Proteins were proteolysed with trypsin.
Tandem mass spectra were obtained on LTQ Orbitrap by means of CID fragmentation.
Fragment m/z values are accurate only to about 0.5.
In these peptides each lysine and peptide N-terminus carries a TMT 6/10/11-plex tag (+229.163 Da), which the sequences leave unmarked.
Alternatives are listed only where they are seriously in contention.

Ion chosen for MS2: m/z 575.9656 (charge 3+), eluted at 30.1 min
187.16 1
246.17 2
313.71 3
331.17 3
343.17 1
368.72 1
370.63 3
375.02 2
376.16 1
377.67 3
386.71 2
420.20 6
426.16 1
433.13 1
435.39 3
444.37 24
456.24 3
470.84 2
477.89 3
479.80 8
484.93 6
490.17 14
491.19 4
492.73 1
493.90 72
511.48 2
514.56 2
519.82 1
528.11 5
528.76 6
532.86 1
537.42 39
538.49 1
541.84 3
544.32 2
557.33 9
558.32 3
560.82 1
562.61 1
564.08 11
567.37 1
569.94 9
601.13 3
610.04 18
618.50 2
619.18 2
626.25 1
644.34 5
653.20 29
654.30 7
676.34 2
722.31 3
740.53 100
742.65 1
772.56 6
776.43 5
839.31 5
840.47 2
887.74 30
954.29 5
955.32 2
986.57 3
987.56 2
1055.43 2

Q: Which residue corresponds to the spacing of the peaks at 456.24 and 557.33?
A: A difference of 101.09 is observed; it matches threonine (T), residue mass 101.05.

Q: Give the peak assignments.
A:
m/z 375.02: y_3 +EAR
m/z 490.17: y_4 +D
m/z 653.20: y_5 +Y
m/z 370.63: y_6^2+ +S
m/z 839.31: y_7 +V
m/z 420.20: y_7^2+
m/z 954.29: y_8 +D
m/z 477.89: y_8^2+
m/z 541.84: y_9^2+ +Q
m/z 456.24: b_2 +LL
m/z 557.33: b_3 +T
m/z 644.34: b_4 +S
m/z 772.56: b_5 +Q
m/z 444.37: b_6^2+ +D
m/z 986.57: b_7 +V
m/z 493.90: b_7^2+
m/z 537.42: b_8^2+ +S
m/z 676.34: b_10^2+ +YD
m/z 740.53: b_11^2+ +E
m/z 776.43: b_12^2+ +A
m/z 722.31: y_6-H2O
m/z 435.39: b_6-H2O^2+
m/z 484.93: b_7-H2O^2+
m/z 610.04: b_9-H2O^2+
m/z 569.94: precursor-H2O^3+
m/z 491.19: y_4 isotope
m/z 558.32: b_3 isotope
m/z 654.30: y_5 isotope
m/z 840.47: y_7 isotope
m/z 955.32: y_8 isotope
m/z 987.56: b_7 isotope

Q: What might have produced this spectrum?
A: {"LLTSQDVSYDEAR": 0.99}

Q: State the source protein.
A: Spectrin beta chain, erythrocytic (SPTB, P11277), residues 1294 to 1306.

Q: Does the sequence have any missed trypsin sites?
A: No missed cleavages.

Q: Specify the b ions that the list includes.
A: b2, b3, b4, b5, b6, b7, b8, b10, b11 and b12.